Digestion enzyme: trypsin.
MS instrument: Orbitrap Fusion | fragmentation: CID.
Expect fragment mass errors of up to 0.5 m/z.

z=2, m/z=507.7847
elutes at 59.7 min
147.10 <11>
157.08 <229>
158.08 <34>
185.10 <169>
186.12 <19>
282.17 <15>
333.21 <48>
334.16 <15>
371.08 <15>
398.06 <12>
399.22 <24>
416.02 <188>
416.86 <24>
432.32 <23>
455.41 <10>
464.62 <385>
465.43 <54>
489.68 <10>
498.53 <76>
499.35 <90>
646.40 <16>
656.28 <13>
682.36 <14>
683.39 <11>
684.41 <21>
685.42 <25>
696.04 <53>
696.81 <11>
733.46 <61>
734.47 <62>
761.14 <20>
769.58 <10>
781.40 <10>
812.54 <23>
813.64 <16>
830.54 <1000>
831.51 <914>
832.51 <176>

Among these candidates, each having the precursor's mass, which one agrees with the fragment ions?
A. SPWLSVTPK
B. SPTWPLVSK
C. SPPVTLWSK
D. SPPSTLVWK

Answer: D, SPPSTLVWK. b and y ions matched in the spectrum: 6 for A, 8 for B, 8 for C and 11 for D.

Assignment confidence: near certain, 99%
Fragment matches: 147.10 y(1)+ | 157.08 a(2)+ | 185.10 b(2)+ | 333.21 y(2)+ | 416.02 y(7)++ | 432.32 y(3)+ | 464.62 y(8)++ | 682.36 b(7)+ | 733.46 y(6)+ | 812.54 y(7)-H2O+ | 830.54 y(7)+